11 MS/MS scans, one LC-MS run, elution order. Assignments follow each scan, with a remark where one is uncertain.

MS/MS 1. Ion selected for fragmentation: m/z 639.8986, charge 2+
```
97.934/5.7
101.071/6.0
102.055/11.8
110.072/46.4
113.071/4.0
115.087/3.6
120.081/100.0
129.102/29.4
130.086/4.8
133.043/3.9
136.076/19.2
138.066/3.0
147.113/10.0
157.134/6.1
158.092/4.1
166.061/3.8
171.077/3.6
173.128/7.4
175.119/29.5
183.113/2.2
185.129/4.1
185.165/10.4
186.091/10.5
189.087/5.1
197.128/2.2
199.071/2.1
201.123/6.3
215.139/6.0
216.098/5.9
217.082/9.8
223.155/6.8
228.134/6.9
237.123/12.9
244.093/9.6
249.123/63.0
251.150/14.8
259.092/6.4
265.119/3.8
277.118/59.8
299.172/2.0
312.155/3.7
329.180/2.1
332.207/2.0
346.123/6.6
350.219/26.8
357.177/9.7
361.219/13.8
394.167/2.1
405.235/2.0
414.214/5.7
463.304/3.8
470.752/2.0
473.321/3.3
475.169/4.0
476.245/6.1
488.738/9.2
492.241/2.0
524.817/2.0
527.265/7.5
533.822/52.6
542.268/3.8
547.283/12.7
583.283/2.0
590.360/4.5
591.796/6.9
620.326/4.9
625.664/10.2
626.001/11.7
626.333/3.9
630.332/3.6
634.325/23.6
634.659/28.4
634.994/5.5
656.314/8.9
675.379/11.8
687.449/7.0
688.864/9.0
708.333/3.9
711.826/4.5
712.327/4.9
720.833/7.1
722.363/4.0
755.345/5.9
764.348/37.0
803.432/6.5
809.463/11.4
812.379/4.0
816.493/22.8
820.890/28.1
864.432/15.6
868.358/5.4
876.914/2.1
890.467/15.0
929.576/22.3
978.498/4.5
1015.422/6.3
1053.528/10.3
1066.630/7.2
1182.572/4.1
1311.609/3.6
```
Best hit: VIHLETLLK[Carbamidomethyl]R (confidence 0.75)
Assignments: 102.055 immonium E, 110.072 immonium H, 158.092 y1-NH3, 175.119 y1, 185.165 a2, 332.207 b3-H2O, 350.219 b3, 463.304 b4, 473.321 y3, 524.817 y8-H2O^2, 533.822 y8^2, 590.360 y9^2, 675.379 b6-H2O, 687.449 y5, 816.493 y6, 929.576 y7, 1066.630 y8

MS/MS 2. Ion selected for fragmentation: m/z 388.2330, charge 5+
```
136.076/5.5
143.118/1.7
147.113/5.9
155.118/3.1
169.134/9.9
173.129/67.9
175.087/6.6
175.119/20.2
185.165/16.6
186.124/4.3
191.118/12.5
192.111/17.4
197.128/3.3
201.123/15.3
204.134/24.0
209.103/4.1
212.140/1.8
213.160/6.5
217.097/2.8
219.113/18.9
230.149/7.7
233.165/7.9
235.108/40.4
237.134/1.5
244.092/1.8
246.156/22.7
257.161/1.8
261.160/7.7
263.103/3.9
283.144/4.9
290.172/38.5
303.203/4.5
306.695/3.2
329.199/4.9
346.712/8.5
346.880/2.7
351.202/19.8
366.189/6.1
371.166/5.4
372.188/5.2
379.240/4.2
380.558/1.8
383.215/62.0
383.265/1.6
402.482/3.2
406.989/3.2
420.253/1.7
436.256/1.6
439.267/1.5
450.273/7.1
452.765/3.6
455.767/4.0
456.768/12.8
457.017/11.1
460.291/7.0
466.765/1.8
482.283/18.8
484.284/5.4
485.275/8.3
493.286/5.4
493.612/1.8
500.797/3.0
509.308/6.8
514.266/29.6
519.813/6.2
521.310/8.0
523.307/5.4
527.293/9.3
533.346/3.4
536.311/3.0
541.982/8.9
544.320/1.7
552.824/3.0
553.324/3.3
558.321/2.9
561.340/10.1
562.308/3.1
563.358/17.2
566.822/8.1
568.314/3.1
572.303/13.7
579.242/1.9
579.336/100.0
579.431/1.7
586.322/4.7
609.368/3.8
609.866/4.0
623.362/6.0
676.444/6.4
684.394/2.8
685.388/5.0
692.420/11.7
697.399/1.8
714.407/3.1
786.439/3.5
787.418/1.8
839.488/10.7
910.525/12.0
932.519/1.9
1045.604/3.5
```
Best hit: ISIKQN[Deamidated]ITKAFLPVHAR (confidence 0.90) or ISIKQ[Deamidated]NITKAFLPVHAR (confidence 0.10)
Formula: C89H149N25O23 | Monoisotopic mass: 1936.1258 Da | Species: Nematostella vectensis | Residues the ladder does not order: I1-S2, K4-Q5
Assignments under the best match: 169.134 PV-CO internal, 173.129 a2, 175.119 y1, 191.118 AF-CO internal, 192.111 y3^2, 197.128 PV internal, 201.123 b2, 209.103 HA internal, 212.140 TK-H2O internal, 219.113 AF internal, 230.149 TK internal, 233.165 FL-CO internal, 237.134 VH internal, 244.092 QN[Deamidated] internal, 246.156 y2, 257.161 KQ internal, 261.160 FL internal, 290.172 y5^2, 346.712 y6^2, 346.880 y9^3, 366.189 y3-NH3, 372.188 KQN[Deamidated] internal, 380.558 y10^3, 383.215 y3, 455.767 y8^2, 460.291 KAFL internal, 482.283 y4, 485.275 IKQN[Deamidated] internal, 519.813 y9^2, 541.982 y14^3, 562.308 y5-NH3, 579.336 y5, 623.362 b11^2, 684.394 y12^2, 685.388 b6, 692.420 y6, 839.488 y7, 910.525 y8

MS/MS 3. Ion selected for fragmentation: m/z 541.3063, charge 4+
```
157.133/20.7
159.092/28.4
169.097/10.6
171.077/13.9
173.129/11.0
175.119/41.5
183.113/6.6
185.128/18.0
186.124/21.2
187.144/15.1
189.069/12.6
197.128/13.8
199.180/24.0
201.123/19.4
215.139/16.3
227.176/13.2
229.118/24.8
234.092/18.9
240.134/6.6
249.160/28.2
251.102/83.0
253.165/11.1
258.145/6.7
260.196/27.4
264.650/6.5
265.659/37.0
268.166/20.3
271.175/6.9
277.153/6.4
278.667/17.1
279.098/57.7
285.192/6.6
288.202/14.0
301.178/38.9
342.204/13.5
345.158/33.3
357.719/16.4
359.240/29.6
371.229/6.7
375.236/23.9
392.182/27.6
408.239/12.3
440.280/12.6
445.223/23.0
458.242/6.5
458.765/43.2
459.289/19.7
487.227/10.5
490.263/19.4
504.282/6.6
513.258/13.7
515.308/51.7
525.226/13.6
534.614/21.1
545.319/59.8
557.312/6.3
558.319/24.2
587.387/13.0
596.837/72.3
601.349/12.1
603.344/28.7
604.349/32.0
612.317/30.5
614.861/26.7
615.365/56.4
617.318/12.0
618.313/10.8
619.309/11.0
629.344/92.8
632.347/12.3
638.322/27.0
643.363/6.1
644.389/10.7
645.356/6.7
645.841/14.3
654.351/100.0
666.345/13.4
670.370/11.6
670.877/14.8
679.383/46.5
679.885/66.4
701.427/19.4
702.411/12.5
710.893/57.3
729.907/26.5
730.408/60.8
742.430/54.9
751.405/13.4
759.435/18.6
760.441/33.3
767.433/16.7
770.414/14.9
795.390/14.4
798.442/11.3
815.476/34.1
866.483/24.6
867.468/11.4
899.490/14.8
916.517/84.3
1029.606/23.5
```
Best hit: VK[Carbamidomethyl]C[Carbamidomethyl]LALLDYLTNNKAQLK (confidence 0.40) or [Carbamidomethyl]-VKC[Carbamidomethyl]LALLDYLTNNKAQLK (confidence 0.35)
Assignments under the best match: 260.196 y2, 268.166 b2-NH3, 285.192 b2, 342.204 LLD internal, 345.158 C[Carbamidomethyl]LA internal, 371.229 y3-NH3, 392.182 LDY internal, 408.239 y7^2, 445.223 b3, 458.242 C[Carbamidomethyl]LAL internal, 458.765 y8^2, 459.289 y4, 515.308 y9^2, 587.387 y5, 596.837 y10^2, 601.349 a5, 612.317 b5-NH3, 629.344 b5, 645.356 y11-H2O^2, 645.841 y11-NH3^2, 654.351 y11^2, 701.427 y6, 710.893 y12^2, 742.430 b6, 767.433 y13^2, 798.442 y7-NH3, 815.476 y7, 899.490 y8-NH3, 916.517 y8, 1029.606 y9

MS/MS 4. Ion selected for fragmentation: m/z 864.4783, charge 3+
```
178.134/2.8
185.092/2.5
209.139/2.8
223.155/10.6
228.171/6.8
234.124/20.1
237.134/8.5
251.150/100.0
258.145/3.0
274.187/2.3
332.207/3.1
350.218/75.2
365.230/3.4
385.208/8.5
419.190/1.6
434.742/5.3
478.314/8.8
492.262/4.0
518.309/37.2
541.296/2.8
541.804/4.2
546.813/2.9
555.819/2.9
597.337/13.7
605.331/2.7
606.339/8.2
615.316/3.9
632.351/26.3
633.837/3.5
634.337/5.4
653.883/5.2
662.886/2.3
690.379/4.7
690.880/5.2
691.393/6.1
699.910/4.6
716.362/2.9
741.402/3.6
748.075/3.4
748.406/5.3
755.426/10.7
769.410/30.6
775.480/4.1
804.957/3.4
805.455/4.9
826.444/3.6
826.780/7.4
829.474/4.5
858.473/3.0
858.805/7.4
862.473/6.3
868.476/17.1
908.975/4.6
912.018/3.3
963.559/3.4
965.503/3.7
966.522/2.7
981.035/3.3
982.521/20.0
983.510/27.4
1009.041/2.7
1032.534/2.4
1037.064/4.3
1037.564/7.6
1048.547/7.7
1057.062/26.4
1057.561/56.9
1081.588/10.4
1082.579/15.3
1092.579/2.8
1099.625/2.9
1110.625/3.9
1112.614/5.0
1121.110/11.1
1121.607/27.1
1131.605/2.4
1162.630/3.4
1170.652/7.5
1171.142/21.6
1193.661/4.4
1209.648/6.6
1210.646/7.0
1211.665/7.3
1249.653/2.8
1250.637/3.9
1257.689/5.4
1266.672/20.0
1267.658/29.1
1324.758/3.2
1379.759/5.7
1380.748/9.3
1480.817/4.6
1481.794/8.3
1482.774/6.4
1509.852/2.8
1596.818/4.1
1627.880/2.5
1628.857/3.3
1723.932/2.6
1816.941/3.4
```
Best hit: LHVKPSISTFTLGQVN[Deamidated]VHNPFVR (confidence 0.98)
Formula: C119H187N33O32 | Monoisotopic mass: 2590.4020 Da | Species: Nematostella vectensis | Residues the ladder does not order: S8-T9, P20-F21, V22-R23
Assignments: 185.092 PS internal, 209.139 HV-CO internal, 223.155 a2, 228.171 VK internal, 237.134 HV internal, 251.150 b2, 274.187 y2, 332.207 b3-H2O, 350.218 b3, 365.230 HVK internal, 385.208 y6^2, 434.742 y7^2, 478.314 b4, 492.262 y8^2, 518.309 y4, 546.813 b10-H2O^2, 555.819 b10^2, 597.337 b11-H2O^2, 606.339 b11^2, 615.316 y5-NH3, 632.351 y5, 634.337 y11^2, 653.883 b12-H2O^2, 662.886 b12^2, 690.880 y12^2, 691.393 b13^2, 741.402 y13^2, 748.075 y20^3, 748.406 y20^3+i, 755.426 b14^2, 769.410 y6, 775.480 b7, 804.957 b15^2, 805.455 b15^2+i, 826.780 y22^3, 858.473 parent-H2O^3, 858.805 parent-NH3^3, 862.473 b16^2, 868.476 y7, 908.975 y16^2, 912.018 b17^2, 963.559 b9, 965.503 y17^2, 983.510 y8, 1009.041 y18^2, 1037.564 b19^2, 1048.547 y19-H2O^2, 1057.561 y19^2, 1082.579 y9, 1110.625 b10, 1112.614 y20-H2O^2, 1121.607 y20^2, 1162.630 y21-NH3^2, 1171.142 y21^2, 1193.661 b11-H2O, 1210.646 y10, 1211.665 b11, 1250.637 y11-NH3, 1267.658 y11, 1324.758 b12, 1380.748 y12, 1481.794 y13, 1509.852 b14, 1628.857 y14, 1723.932 b16, 1816.941 y16

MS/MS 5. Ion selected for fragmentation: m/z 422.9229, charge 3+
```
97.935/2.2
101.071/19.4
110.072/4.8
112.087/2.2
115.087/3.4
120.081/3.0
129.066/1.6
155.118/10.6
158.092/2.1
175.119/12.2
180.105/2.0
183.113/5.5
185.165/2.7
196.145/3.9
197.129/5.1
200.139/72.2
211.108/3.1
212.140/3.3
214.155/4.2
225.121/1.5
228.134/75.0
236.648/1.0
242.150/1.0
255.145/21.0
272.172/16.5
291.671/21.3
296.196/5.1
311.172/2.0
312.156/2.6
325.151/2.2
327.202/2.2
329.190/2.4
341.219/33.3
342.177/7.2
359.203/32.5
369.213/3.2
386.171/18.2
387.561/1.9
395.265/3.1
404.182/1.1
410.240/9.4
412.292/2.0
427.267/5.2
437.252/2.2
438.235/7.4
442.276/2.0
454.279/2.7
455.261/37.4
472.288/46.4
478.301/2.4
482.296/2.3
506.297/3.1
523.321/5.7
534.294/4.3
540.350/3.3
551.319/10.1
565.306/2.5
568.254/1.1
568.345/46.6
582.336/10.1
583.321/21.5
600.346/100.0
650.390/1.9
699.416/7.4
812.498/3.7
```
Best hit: [Carbamidomethyl]-GILNLVQISPR (confidence 0.70)
Assignments: 101.071 immonium Q, 112.087 immonium R-NH3, 158.092 y1-NH3, 175.119 y1, 180.105 y3^2, 200.139 a2, 214.155 QI-CO internal, 228.134 b2, 236.648 y4^2, 242.150 QI internal, 255.145 y2-NH3, 272.172 y2, 291.671 y5-H2O^2, 327.202 NLV internal, 341.219 b3, 342.177 y3-NH3, 359.203 y3, 427.267 a4, 437.252 b4-H2O, 438.235 b4-NH3, 454.279 y4-H2O, 455.261 b4, 472.288 y4, 540.350 a5, 551.319 b5-NH3, 568.345 b5, 582.336 y5-H2O, 583.321 y5-NH3, 600.346 y5, 650.390 b6-NH3, 699.416 y6, 812.498 y7

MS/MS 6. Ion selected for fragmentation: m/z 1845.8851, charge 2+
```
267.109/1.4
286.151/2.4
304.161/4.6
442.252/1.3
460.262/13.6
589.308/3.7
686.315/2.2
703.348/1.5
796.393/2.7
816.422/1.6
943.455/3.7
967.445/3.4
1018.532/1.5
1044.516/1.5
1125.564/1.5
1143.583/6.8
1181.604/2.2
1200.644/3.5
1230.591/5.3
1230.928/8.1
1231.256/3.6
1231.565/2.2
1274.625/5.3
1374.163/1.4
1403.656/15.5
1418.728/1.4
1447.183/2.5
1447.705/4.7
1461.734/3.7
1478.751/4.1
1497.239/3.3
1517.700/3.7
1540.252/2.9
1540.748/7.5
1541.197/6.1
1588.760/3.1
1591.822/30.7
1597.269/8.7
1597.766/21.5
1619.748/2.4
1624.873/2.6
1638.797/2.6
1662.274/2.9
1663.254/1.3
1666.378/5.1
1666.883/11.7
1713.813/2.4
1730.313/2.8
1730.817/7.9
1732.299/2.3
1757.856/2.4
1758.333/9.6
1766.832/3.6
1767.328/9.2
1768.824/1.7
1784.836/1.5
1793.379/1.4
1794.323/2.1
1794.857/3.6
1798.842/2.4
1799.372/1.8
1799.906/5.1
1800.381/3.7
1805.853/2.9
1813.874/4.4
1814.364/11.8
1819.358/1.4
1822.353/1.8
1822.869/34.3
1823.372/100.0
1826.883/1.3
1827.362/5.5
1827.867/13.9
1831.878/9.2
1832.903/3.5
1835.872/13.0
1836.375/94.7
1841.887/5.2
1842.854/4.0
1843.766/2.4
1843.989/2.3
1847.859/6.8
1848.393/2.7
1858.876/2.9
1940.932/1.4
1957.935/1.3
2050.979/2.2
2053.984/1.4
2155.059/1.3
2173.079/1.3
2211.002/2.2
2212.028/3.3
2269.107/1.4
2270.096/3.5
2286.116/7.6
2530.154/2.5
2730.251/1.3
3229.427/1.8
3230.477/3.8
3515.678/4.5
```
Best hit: TKHENSVFTVMEN[Deamidated]TLVGYC[Carbamidomethyl]PVTYTTLNERER selected as M+1 (confidence 0.90)
Formula: C159H249N43O54S2 | Monoisotopic mass: 3688.7501 Da | Species: Nematostella vectensis | Residues the ladder does not order: N13-T14, G17-Y18, P20-T22
Assignments: 267.109 HE internal, 286.151 y2-H2O, 304.161 y2, 442.252 y3-H2O, 460.262 y3, 589.308 y4, 686.315 y5-NH3, 703.348 y5, 796.393 b7, 816.422 y6, 943.455 b8, 1018.532 y8, 1044.516 b9, 1125.564 b10-H2O, 1143.583 b10, 1181.604 y9, 1274.625 b11, 1374.163 y23^2, 1403.656 b12, 1447.705 y24^2, 1461.734 y12-NH3, 1478.751 y12, 1497.239 y25^2, 1540.748 y26^2, 1588.760 y27-H2O^2, 1597.766 y27^2, 1619.748 b14, 1638.797 y13, 1662.274 y28^2, 1730.817 y29^2, 1758.333 b30^2, 1784.836 y14-NH3, 1794.857 y30^2, 1813.874 b16-H2O, 1831.878 b16, 1836.375 parent-H2O^2, 1858.876 y15, 1940.932 y16-NH3, 1957.935 y16, 2053.984 y17-NH3, 2155.059 y18-NH3, 2212.028 b19, 2269.107 y19-H2O, 2270.096 y19-NH3, 2530.154 y21-NH3, 2730.251 y23-NH3, 3230.477 b28, 3515.678 b30

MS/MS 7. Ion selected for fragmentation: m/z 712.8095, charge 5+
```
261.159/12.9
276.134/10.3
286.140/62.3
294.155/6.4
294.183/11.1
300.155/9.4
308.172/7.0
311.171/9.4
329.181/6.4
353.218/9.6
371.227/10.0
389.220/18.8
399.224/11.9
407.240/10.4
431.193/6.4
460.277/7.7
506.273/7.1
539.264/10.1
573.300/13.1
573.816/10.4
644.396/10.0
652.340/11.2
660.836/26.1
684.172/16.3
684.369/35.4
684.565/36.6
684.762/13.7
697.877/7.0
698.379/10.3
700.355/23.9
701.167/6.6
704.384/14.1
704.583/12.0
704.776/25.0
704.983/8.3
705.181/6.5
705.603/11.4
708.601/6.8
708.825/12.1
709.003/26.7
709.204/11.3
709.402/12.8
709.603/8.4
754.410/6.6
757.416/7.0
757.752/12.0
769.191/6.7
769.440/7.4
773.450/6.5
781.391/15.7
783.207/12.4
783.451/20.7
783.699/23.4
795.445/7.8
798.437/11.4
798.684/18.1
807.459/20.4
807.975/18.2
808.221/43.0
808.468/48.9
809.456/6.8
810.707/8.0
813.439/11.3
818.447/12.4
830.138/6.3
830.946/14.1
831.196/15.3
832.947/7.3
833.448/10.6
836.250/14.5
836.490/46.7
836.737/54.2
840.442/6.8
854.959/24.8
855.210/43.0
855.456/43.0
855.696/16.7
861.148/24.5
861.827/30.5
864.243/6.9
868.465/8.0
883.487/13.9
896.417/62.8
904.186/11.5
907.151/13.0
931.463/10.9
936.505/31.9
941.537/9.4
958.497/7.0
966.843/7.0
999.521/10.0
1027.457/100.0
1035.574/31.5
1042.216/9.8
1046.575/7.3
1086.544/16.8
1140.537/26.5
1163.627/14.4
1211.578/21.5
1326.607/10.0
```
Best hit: NTIVGHILKPTIFALLLRVHPHSWLGHISMR selected as M+3 (confidence 0.90)
Formula: C166H266N48O37S | Monoisotopic mass: 3556.0129 Da | Species: Nematostella vectensis | Residues the ladder does not order: N1-I3, V4-I7, L8-K9, P10-I12, F13-H20, P21-H22, G26-H27, I28-R31
Assignments: 311.171 b3-H2O, 329.181 b3, 506.273 y4, 644.396 b12^2, 660.836 y11^2, 700.355 y6, 708.601 parent-H2O^5, 709.402 b13-NH3^2, 757.416 y19^3, 757.752 y19^3+i, 813.439 y7, 861.148 y22^3, 941.537 y24^3, 999.521 y8, 1086.544 y9

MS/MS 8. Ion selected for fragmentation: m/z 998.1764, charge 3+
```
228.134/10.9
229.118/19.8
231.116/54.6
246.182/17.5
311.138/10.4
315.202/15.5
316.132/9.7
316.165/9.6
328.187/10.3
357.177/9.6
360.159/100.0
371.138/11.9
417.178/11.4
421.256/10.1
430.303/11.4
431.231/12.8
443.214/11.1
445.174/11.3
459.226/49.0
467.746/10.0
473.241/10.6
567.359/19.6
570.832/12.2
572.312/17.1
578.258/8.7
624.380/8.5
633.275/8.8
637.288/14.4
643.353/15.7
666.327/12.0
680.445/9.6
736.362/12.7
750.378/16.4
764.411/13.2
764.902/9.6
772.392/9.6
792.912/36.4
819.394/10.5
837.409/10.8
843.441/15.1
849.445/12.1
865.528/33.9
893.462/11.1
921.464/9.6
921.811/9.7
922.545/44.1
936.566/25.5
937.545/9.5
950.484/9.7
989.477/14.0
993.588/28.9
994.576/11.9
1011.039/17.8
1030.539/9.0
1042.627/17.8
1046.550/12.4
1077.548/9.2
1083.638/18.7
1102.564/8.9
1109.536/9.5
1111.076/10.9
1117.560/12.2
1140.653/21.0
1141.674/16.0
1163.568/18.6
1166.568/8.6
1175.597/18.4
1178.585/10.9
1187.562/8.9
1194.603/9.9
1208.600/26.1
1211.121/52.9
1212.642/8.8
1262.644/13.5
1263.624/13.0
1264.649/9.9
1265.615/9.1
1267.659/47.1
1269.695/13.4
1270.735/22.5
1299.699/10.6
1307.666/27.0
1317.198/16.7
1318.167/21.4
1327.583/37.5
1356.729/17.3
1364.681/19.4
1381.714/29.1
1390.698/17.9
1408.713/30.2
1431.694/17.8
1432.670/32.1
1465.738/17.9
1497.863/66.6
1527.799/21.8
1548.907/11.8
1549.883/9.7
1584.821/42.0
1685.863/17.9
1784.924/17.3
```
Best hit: MVEVLAEEAHVVTPMSEFAGQIH[Carbamidomethyl]AIVK (confidence 0.25)
Assignments: 229.118 VE internal, 231.116 b2, 246.182 y2, 316.132 PMS internal, 328.187 VEV internal, 360.159 b3, 417.178 TPMS internal, 430.303 y4, 431.231 a4, 443.214 LAEE internal, 445.174 PMSE internal, 459.226 b4, 570.832 y10^2, 572.312 b5, 624.380 y5, 643.353 b6, 772.392 b7, 792.912 y14^2, 843.441 y15^2, 865.528 y7, 922.545 y8, 993.588 y9, 1011.039 y18^2, 1046.550 y19^2, 1102.564 y20-NH3^2, 1109.536 b10, 1111.076 y20^2, 1140.653 y10, 1175.597 y21^2, 1208.600 b11, 1211.121 y22^2, 1267.659 y23^2, 1269.695 y11, 1307.666 b12, 1317.198 y24^2, 1356.729 y12, 1381.714 y25^2, 1390.698 b13-H2O, 1408.713 b13, 1584.821 y14, 1685.863 y15, 1784.924 y16

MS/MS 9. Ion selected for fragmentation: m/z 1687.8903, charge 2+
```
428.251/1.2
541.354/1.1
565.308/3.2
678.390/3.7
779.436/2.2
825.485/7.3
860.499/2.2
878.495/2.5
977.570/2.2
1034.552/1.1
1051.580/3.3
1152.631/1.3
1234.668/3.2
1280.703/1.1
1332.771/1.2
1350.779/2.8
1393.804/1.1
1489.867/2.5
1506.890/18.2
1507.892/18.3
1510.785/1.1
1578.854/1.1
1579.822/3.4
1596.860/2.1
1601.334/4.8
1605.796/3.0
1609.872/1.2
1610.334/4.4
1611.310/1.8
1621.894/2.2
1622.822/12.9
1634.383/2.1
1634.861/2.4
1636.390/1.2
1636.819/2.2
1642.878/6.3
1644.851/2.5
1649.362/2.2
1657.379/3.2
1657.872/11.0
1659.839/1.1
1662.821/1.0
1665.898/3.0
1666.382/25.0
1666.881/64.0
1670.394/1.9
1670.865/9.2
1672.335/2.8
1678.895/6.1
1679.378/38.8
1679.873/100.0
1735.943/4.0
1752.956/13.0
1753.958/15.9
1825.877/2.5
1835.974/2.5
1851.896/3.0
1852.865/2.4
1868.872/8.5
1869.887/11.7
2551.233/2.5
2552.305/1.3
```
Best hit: [Carbamyl]-VTLAHLTVVQELC[Carbamidomethyl]DMDLLKTPEHFPIRR (confidence 0.70)
Assignments: 428.251 b4, 541.354 y4, 565.308 b5, 678.390 b6, 779.436 b7, 825.485 y6, 860.499 b8-H2O, 878.495 b8, 977.570 b9, 1034.552 y8-NH3, 1051.580 y8, 1152.631 y9, 1234.668 b11, 1280.703 y10, 1393.804 y11, 1489.867 y12-NH3, 1506.890 y12, 1507.892 y12+i, 1605.796 b14-NH3, 1621.894 y13, 1622.822 b14, 1678.895 parent-H2O^2, 1679.378 parent-NH3^2, 1679.873 parent-NH3^2+i, 1735.943 y14-NH3, 1752.956 y14, 1753.958 y14+i, 1851.896 b16-NH3, 1868.872 b16, 1869.887 b16+i

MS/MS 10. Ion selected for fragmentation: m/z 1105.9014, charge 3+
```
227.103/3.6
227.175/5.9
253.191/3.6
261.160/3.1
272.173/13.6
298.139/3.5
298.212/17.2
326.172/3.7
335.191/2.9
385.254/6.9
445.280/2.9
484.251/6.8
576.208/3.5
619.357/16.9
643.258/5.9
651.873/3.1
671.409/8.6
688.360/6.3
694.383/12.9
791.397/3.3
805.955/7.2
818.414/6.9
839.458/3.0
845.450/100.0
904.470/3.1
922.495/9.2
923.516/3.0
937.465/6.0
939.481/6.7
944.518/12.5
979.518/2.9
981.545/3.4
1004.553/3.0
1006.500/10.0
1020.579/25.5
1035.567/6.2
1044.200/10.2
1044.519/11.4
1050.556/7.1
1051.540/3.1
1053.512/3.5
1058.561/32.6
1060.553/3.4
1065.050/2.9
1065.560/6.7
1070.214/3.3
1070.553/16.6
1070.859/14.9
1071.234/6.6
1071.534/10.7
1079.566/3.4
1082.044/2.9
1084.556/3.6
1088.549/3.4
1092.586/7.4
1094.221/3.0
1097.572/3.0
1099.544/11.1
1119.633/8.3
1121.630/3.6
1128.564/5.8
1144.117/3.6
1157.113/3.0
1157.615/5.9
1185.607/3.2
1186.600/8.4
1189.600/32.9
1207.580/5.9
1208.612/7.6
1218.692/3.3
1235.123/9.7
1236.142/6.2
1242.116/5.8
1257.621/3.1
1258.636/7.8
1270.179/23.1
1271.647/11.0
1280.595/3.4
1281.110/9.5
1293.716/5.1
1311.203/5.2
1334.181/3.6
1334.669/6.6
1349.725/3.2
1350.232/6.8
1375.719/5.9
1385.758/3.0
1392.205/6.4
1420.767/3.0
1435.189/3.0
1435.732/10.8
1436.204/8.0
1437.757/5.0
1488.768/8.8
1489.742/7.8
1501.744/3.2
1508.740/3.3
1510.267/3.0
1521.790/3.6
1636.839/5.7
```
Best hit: LAIFSDKFQTGLDLEFNK[Carbamyl]M[Oxidation]NVPESFLPR (confidence 0.40)
Assignments: 272.173 y2, 298.212 b3, 326.172 VPE internal, 385.254 y3, 445.280 b4, 619.357 y5, 845.450 y7, 904.470 b16-H2O^2, 922.495 b8, 944.518 y8, 1044.519 y26^3, 1050.556 b9, 1058.561 y9, 1084.556 parent-CH4SO^3, 1186.600 b20^2, 1208.612 b11, 1436.204 y24^2

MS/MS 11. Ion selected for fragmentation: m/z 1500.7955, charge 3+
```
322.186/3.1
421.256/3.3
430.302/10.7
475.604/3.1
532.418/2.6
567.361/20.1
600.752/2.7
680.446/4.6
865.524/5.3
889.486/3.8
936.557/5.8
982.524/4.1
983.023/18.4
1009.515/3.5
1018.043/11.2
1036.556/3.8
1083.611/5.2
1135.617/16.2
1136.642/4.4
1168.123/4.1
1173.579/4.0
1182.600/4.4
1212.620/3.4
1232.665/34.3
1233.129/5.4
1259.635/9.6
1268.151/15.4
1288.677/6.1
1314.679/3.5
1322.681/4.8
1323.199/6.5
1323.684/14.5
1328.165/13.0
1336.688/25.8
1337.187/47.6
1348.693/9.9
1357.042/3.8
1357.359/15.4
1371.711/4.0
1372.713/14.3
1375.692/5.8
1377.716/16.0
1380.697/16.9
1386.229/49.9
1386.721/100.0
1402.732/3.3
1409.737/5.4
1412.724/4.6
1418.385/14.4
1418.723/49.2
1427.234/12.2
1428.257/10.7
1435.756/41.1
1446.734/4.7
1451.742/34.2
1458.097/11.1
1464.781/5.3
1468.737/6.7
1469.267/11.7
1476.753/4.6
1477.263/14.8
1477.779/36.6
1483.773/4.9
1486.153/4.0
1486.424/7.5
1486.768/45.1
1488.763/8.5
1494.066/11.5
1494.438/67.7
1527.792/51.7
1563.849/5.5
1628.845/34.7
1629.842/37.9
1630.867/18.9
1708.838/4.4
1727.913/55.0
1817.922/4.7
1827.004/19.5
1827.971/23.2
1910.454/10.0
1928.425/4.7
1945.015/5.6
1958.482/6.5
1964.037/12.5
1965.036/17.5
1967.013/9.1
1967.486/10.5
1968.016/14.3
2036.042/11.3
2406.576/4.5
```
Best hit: QAGSIRYIFVNWKMVEVLAEEAHVVTPMSEFAGQIHAIVK selected as M+2 (confidence 0.98)
Formula: C206H321N53O56S2 | Monoisotopic mass: 4497.3341 Da | Species: Nematostella vectensis | Residues the ladder does not order: Q1-I8, N11-W12, V15-E16, V17-L18, A19-E20, P27-F31, G33-Q34, A37-K40
Assignments: 322.186 IHA internal, 421.256 HAIV internal, 430.302 y4, 567.361 y5, 680.446 y6, 865.524 y8, 889.486 b8, 936.557 y9, 982.524 y18^2, 983.023 y18^2+i, 1009.515 y19-NH3^2, 1018.043 y19^2, 1036.556 b9, 1135.617 b10, 1168.123 b20^2, 1182.600 y22^2, 1259.635 b22-NH3^2, 1268.151 b22^2, 1288.677 y24^2, 1328.165 b23-NH3^2, 1336.688 b23^2, 1337.187 b23^2+i, 1377.716 b24-NH3^2, 1386.229 b24^2, 1386.721 b24^2+i, 1402.732 y26^2, 1412.724 y13-H2O, 1418.723 b12-NH3, 1427.234 b25-NH3^2, 1435.756 b12, 1477.263 b26-H2O^2, 1477.779 b26-NH3^2, 1494.438 parent-NH3^3, 1527.792 y14, 1563.849 b13, 1628.845 y15, 1629.842 y15+i, 1727.913 y16, 1827.004 y17, 1964.037 y18, 1965.036 y18+i

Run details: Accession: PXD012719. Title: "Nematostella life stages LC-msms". The sample was obtained from Nematostella vectensis. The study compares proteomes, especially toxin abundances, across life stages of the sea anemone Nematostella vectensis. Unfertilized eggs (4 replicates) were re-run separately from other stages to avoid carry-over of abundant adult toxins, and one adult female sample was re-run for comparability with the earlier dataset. Proteolytic enzyme: trypsin. Instrument = Q Exactive; fragmentation = HCD.